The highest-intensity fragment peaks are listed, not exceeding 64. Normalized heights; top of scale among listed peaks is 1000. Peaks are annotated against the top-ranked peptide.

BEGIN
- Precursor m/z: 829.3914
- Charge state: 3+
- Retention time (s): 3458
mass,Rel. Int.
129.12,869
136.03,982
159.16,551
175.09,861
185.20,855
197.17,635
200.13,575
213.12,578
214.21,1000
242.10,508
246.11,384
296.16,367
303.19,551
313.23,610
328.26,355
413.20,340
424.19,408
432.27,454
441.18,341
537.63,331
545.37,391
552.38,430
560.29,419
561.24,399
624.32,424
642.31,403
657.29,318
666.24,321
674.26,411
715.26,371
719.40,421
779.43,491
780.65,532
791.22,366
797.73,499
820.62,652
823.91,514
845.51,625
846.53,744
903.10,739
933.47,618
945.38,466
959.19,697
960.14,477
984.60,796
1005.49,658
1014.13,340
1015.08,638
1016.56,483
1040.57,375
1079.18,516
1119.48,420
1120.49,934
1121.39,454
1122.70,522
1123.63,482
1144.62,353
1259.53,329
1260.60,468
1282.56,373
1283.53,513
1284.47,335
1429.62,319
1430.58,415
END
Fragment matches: y1 (175.09) | y2 (303.19) | y3 (432.27) | y4 (545.37) | y5 (674.26) | y9 (1119.48) | y10 (1282.56) | y11 (1429.62) | y11++ (715.26) | y13++ (845.51) | y14++ (903.10) | b2 (242.10) | b3 (313.23) | b4 (441.18) | a2 (214.21) | imm. Y (136.03)
Best match: QLAQQLN[+0.9840]MEFYDSDQEIEKR
Confidence: weak
Alternatives: QLAQQLNMEFYDSDQ[+0.9840]EIEKR (weak); QLAQQLNMEFYDSDQEIEKR with an M+1 precursor (very weak); QLAQQ[+0.9840]LNMEFYDSDQEIEKR (very weak)

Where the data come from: Digestion protease: trypsin. Mass spectrometer Orbitrap Fusion, fragmentation HCD. Expect fragment mass errors of up to 0.5 m/z.